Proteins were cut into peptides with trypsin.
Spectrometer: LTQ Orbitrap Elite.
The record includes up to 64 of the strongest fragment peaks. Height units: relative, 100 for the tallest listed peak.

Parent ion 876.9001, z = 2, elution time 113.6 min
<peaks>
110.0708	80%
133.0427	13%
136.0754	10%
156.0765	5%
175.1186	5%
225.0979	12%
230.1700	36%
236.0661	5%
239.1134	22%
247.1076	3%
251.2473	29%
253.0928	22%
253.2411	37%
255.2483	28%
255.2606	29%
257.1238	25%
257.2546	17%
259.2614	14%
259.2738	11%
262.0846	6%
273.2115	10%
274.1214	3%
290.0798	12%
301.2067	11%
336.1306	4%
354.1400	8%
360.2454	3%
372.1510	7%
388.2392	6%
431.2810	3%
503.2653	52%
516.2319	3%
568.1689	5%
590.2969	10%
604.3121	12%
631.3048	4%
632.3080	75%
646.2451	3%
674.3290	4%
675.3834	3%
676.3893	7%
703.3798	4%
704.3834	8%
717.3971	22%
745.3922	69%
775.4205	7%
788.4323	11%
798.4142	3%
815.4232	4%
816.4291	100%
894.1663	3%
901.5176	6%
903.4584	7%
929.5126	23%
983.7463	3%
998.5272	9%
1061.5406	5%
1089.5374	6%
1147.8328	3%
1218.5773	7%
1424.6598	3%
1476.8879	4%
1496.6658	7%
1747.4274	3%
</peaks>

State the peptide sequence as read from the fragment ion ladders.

The 2+ precursor at m/z 876.9001 corresponds to a neutral mass of 1751.786 Da.

b series (read from the N-terminus; start 1.007, a proton):
b1 301.2067: +300.1994 = A with the terminal +229.16
b2 388.2392: +87.0325 = S
b3 503.2653: +115.0261 = D
b4 632.3080: +129.0427 = E
b5 745.3922: +113.0842 = L/I
b6 816.4291: +71.0369 = A
b7 929.5126: +113.0835 = L/I
b8 1089.5374: +160.0248 = C(+57.02)
b9 1218.5773: +129.0399 = E
b11 1496.6658: +278.0885 = a gap that may be D + Y, or M + M(+15.99) (this step gives no order)
Last b ion to MH+ minus water: 238.12 = a gap that may be H + T (this step gives no order)

From these steps alone: (tmt)-ASDELALC(cam)E{278.0885}{238.12}. Leu and Ile weigh the same, so both are written L.

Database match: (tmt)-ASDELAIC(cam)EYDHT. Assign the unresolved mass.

278.0885: YD, 278.090 by calculation
238.12: HT, 238.107 by calculation
Its calculated mass is 1751.788 Da, and the precursor gives 1751.786.

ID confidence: near certain, 99%
Ions assigned: 257.1238 y2 | 372.1510 y3 | 301.2067 b1 | 388.2392 b2 | 503.2653 b3 | 632.3080 b4 | 745.3922 b5 | 816.4291 b6 | 929.5126 b7 | 1089.5374 b8 | 1218.5773 b9 | 1496.6658 b11 | 239.1134 y2-H2O | 354.1400 y3-H2O | 646.2451 y5-H2O | 798.4142 b6-H2O | 273.2115 a1 | 360.2454 a2 | 604.3121 a4 | 717.3971 a5 | 788.4323 a6 | 901.5176 a7 | 1061.5406 a8 | 225.0979 internal DH-CO | 253.0928 internal DH | 262.0846 internal C(cam)E-CO | 274.1214 internal IC(cam) | 290.0798 internal C(cam)E | 568.1689 internal C(cam)EYD | 110.0708 imm. H | 133.0427 imm. C(cam) | 136.0754 imm. Y | 230.1700 whole tag